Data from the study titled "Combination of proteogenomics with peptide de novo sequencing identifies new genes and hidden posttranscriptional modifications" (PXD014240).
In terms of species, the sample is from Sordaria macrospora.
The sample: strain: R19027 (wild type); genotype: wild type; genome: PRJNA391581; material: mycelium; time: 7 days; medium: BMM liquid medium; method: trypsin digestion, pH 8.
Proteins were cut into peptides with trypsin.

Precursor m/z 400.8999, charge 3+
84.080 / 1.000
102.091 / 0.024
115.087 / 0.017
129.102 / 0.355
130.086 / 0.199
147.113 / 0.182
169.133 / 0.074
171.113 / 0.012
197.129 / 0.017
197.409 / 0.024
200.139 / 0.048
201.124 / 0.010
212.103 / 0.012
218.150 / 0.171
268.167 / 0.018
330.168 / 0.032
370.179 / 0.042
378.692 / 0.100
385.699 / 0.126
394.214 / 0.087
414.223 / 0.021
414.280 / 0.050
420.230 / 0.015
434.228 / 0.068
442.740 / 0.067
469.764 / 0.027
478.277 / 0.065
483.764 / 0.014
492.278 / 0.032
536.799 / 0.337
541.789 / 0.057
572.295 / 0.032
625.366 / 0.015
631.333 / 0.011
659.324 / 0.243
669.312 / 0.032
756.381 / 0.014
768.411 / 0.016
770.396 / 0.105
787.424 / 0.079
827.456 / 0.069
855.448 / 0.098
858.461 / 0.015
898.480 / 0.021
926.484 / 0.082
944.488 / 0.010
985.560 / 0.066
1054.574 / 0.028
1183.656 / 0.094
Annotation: 84.080 = immonium K-NH3 | 129.102 = y1-H2O | 536.799 = y10^2+ | 130.086 = y1-NH3 | 147.113 = y1 | 218.150 = y2 | 385.699 = b7-NH3^2+ | 770.396 = b7-NH3 | 394.214 = b7^2+ | 787.424 = b7 | 434.228 = b8-NH3^2+ | 442.740 = b8^2+ | 985.560 = y9 | 200.139 = y2-H2O | 492.278 = b9^2+ | 1054.574 = b10 | 268.167 = internal PVA | 625.366 = y6 | 483.764 = b9-NH3^2+ | 201.124 = y2-NH3
Call: KSGRFPNPVAK (confidence 0.99)
Mods: none
Formula: C54H89N17O14
Share of listed intensity explained: 69%
Bond coverage: 7 of 10
Source protein: cAMP-dependent protein kinase (SMACR_07080, A0A8S8ZHK5)
Species: Sordaria macrospora
Measured neutral mass: 1199.678 Da
Order not shown by the fragments: G3-F5, P6-N7